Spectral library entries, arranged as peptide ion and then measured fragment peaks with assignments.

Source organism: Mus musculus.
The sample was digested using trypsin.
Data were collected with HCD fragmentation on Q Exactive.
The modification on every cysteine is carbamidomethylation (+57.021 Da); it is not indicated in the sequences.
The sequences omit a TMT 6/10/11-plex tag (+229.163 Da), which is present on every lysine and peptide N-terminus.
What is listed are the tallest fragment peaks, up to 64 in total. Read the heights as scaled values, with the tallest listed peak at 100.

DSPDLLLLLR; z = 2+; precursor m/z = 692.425
100.10 / 2
112.09 / 8 <immonium R-NH3>
115.09 / 4
116.07 / 12
120.08 / 3
136.08 / 2
156.11 / 11
157.11 / 2 <y1-H2O>
158.09 / 17 <y1-NH3>
173.15 / 4
175.12 / 92 <y1>
176.16 / 6
186.15 / 5
188.16 / 10
199.18 / 19 <int(LL-CO)>
213.09 / 6 <int(PD)>
227.18 / 25 <int(LL)>
230.17 / 49 <cleaved tag>
248.18 / 7
271.18 / 18 <y2-NH3>
273.21 / 25
288.20 / 11 <y2>
326.17 / 9 <int(PDL)>
340.26 / 12 <int(LLL)>
345.20 / 65 <b1>
376.28 / 9
378.20 / 3
379.20 / 9
384.26 / 13 <y3-NH3>
401.29 / 7 <y3>
404.23 / 28 <a2>
413.20 / 4 <int(SPDL)>
432.23 / 27 <b2>
435.74 / 12
439.26 / 7 <int(PDLL)>
453.34 / 5 <int(LLLL)>
492.29 / 4
497.35 / 3 <y4-NH3>
504.34 / 3
514.37 / 7 <y4>
526.29 / 5
552.34 / 5 <int(PDLLL)>
572.33 / 7
626.30 / 5 <b4-H2O>
627.45 / 6 <y5>
639.37 / 2
643.31 / 5
644.31 / 100 <b4>
683.42 / 4 <prec-H2O(2+)>
740.54 / 81 <y6>
757.39 / 69 <b5>
842.48 / 7 <a6>
855.57 / 2 <y7>
870.48 / 69 <b6>
952.62 / 21 <y8>
955.56 / 5 <a7>
983.56 / 32 <b7>
1039.65 / 45 <y9>
1096.65 / 9 <b8>
1154.67 / 6
1209.70 / 4
1225.71 / 9
1226.72 / 20
1227.72 / 20
Estimated probability: 99%

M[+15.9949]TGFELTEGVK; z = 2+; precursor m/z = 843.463
120.08 / 7 <immonium F>
124.09 / 12
173.15 / 7
175.12 / 3
175.16 / 4
176.16 / 6
186.15 / 8
188.16 / 10
229.17 / 3
230.17 / 100 <cleaved tag>
247.20 / 3
248.18 / 3
285.21 / 10
292.19 / 3
313.21 / 17
330.23 / 7
358.23 / 10
370.23 / 3
376.28 / 63 <y1>
377.21 / 5 <b1>
386.26 / 6
393.23 / 3
414.25 / 7 <b2-CH4SO>
442.25 / 5
450.24 / 4
470.76 / 5
471.28 / 10 <b3-CH4SO>
475.34 / 8 <y2>
489.36 / 4
532.37 / 37 <y3>
564.33 / 3
590.35 / 10
618.34 / 11 <b4-CH4SO>
618.40 / 3
643.40 / 4 <y4-H2O>
661.41 / 11 <y4>
719.39 / 6
730.37 / 3
732.41 / 4
747.39 / 22 <b5-CH4SO>
762.46 / 13 <y5>
789.45 / 4
802.46 / 6
810.96 / 4
811.46 / 76 <prec-CH4SO(2+)>
832.47 / 3
860.47 / 14 <b6-CH4SO>
875.54 / 13 <y6>
961.52 / 7 <b7-CH4SO>
984.57 / 3
1004.58 / 4 <y7>
1090.56 / 6 <b8-CH4SO>
1147.58 / 7 <b9-CH4SO>
1208.67 / 10 <y9>
1218.66 / 3
1246.65 / 5 <b10-CH4SO>
1309.72 / 5 <y10>
1392.76 / 3
1393.76 / 4
1463.80 / 3
1464.80 / 7
1465.79 / 11
1466.80 / 13
1467.80 / 13
Estimated probability: 99%

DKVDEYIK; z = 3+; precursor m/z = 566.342
100.10 / 4
110.07 / 8
120.08 / 4
136.08 / 7 <immonium Y>
158.09 / 4
158.12 / 8
173.15 / 7
175.12 / 14
175.16 / 4
176.16 / 7
186.15 / 5
188.16 / 8
202.11 / 3
218.15 / 3
230.17 / 100 <cleaved tag>
248.18 / 8
273.21 / 7
274.19 / 9
313.24 / 4
315.26 / 7
337.73 / 8
338.18 / 10
343.25 / 9
345.20 / 29 <b1>
351.73 / 8 <b2(2+)>
376.28 / 51 <y1>
387.27 / 13
401.26 / 3 <b3(2+)>
409.78 / 4
458.78 / 65 <b4(2+)>
472.30 / 7
489.36 / 32 <y2>
509.30 / 4
523.30 / 16 <b5(2+)>
545.33 / 4
572.36 / 7 <int(KVD)>
590.83 / 12
604.83 / 7 <b6(2+)>
605.33 / 12
644.35 / 13
652.42 / 9 <y3>
661.88 / 3
676.91 / 6 <y7(2+)>
677.42 / 8 <y7(2+) isotope>
734.43 / 4
758.43 / 5
759.43 / 8
761.43 / 8
762.44 / 9
769.95 / 3
770.44 / 20
770.95 / 22
771.45 / 23
781.46 / 15 <y4>
788.51 / 4
790.45 / 4
896.50 / 5 <y5>
916.55 / 7 <b4>
974.57 / 6
975.58 / 9
977.58 / 10
1382.76 / 5
1386.77 / 5
1388.77 / 3
Estimated probability: 99%